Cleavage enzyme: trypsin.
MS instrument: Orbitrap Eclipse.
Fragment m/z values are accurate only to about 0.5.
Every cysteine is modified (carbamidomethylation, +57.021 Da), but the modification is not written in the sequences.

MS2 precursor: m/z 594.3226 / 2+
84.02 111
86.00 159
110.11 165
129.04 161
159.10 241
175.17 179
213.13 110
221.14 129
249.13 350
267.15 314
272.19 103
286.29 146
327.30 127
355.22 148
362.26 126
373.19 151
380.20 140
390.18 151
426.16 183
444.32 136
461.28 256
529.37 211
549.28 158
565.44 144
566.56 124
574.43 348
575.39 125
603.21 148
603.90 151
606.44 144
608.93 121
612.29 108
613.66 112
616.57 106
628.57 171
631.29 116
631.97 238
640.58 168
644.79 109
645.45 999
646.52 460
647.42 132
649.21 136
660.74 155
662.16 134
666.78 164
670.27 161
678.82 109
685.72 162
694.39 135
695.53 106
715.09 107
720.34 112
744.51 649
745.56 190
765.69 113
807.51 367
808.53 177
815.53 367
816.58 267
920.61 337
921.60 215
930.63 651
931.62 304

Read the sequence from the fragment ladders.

The precursor appears at m/z 594.3226 with charge 2+; its neutral mass is 1186.631 Da.

y series, reading in from the C-terminus, initial value water plus a proton (19.018):
y1 175.17: +156.15 = R
y3 390.18: +215.01 = possibly K/Q + S, or N + T (order not shown)
y4 461.28: +71.10 = A
y5 574.43: +113.15 = L/I
y6 645.45: +71.02 = A
y7 744.51: +99.06 = V
y8 815.53: +71.02 = A
y9 930.63: +115.10 = D
From the last y ion to the intact peptide (MH+): 257.01 = possibly A + W, or C(+57.02) + P, or E + K/Q, or R + T (order not shown)

b series read N-terminus first; origin at a proton (1.007):
b2 159.10: +158.09 = possibly A + S, or G + T (order not shown)
b4 373.19: +214.09 = possibly D + V, or L/I + T (order not shown)

Given the precursor mass, the b ion at 159.10 and the y ion at 930.63 break bonds that are 98.92 apart: V

From these steps alone: <gap 158.09>VDAVALA<gap 215.01>R. L is written for L/I.

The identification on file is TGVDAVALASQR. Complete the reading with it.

TG weighs 158.069, for the gap of 158.09.
SQ weighs 215.091, for the gap of 215.01.
Total: 1186.631 Da calculated, 1186.631 Da from the precursor.

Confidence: near certain
Identified fragments: b2+ (159.10), y1+ (175.17), b4-H2O+ (355.22), b4+ (373.19), y3+ (390.18), b5-H2O+ (426.16), b5+ or y4-NH3+ (444.32), y4+ (461.28), y5+ (574.43), y5+ M+1 (575.39), y6+ (645.45), y6+ M+1 (646.52), y7+ (744.51), y7+ M+1 (745.56), y8+ (815.53), y9+ (930.63), y9+ M+1 (931.62)